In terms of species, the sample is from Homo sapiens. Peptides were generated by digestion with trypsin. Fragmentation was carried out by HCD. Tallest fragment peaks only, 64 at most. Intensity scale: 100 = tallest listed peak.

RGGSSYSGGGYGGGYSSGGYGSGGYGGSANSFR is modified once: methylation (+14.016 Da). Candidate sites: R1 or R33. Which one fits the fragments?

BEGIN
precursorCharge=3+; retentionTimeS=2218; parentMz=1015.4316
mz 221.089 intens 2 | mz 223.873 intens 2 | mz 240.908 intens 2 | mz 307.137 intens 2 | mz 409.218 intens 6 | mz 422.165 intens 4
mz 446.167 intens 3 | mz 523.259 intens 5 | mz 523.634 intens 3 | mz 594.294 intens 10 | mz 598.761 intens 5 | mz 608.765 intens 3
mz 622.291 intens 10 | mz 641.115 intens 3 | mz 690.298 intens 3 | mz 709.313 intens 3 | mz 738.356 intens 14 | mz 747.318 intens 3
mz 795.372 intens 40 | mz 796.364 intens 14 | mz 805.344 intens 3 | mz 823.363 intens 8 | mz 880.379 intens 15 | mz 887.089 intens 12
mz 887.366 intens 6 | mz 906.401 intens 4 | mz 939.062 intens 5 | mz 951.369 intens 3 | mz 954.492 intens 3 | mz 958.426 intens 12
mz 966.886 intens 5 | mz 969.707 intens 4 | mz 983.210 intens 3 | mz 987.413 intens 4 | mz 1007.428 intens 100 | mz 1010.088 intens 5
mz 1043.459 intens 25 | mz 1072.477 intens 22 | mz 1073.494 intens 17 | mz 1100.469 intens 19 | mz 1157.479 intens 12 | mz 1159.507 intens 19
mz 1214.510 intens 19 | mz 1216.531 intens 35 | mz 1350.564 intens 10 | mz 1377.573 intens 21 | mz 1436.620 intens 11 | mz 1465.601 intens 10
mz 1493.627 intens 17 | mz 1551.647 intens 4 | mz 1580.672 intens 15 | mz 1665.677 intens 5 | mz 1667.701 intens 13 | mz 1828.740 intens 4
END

Ion evidence (y8 at 795.372, b11 at 1043.459 and y13 at 1216.531) fits R1, not R33. Answer: R1 (R[Methyl]GGSSYSGGGYGGGYSSGGYGSGGYGGSANSFR).

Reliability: 99%
Annotation: 409.218 [y3 +SFR], 523.259 [y4 +N], 594.294 [y5 +A], 738.356 [y7 +GS], 795.372 [y8 +G], 958.426 [y9 +Y], 1072.477 [y11 +GG], 1159.507 [y12 +S], 1216.531 [y13 +G], 608.765 [y13++], 690.298 [y14++ +Y], 1436.620 [y15 +G], 1493.627 [y16 +G], 747.318 [y16++], 1580.672 [y17 +S], 1667.701 [y18 +S], 622.291 [b6], 709.313 [b7 +S], 823.363 [b9 +GG], 880.379 [b10 +G], 1043.459 [b11 +Y], 1100.469 [b12 +G], 1157.479 [b13 +G], 1214.510 [b14 +G], 1377.573 [b15 +Y], 1551.647 [b17 +SS], 1665.677 [b19 +GG], 1828.740 [b20 +Y], 805.344 [b9-H2O], 598.761 [b14-H2O++], 221.089 [internal GY]